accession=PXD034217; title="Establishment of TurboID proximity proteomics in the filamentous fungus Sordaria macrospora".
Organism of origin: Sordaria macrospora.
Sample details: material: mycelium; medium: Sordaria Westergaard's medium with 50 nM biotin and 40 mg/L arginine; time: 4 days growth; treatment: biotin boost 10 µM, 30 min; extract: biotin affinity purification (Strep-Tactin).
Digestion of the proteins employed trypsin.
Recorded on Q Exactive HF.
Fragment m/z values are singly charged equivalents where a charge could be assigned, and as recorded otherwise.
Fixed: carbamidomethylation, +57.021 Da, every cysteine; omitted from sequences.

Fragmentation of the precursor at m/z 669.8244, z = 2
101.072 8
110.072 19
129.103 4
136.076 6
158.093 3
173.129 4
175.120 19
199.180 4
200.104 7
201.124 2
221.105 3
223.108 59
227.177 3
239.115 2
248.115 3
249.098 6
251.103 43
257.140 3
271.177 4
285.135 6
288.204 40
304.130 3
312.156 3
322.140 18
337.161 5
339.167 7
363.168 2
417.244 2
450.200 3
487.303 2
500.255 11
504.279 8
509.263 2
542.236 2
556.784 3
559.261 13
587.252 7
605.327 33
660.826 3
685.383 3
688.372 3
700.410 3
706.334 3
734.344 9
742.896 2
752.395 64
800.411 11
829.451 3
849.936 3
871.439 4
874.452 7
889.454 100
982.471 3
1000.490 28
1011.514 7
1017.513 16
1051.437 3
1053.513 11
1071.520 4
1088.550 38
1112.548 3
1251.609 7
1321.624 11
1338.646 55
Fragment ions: 101.072: immonium Q; 110.072: immonium H; 136.076: immonium Y; 158.093: y1-NH3; 175.120: y1; 200.104: AQ internal; 223.108: a2; 251.103: b2; 257.140: HF-CO internal; 271.177: y2-NH3; 285.135: HF internal; 288.204: y2; 304.130: b3-H2O; 322.140: b3; 337.161: AQH internal; 363.168: YAQ internal; 417.244: y3; 450.200: b4; 500.255: y8-H2O++; 504.279: y4; 509.263: y8++; 559.261: a5; 587.252: b5; 605.327: y5; 660.826: precursor-H2O++; 752.395: y6; 871.439: y7-H2O; 889.454: y7; 1000.490: y8-NH3; 1017.513: y8; 1071.520: y9-NH3; 1088.550: y9; 1251.609: y10; 1338.646: precursor
Match: SYAQHFTSELR - confident, 99%
Mods: none | Elemental formula: C59H87N17O19 | Explained intensity: 83% | Bonds covered: 10 of 10 | From protein: S-adenosyl-L-methionine-dependent methyltransferase (SMACR_09840, A0A8S8Z961) | Position in protein: 311-321 | Taxon: Sordaria macrospora | Neutral mass: 1337.634 Da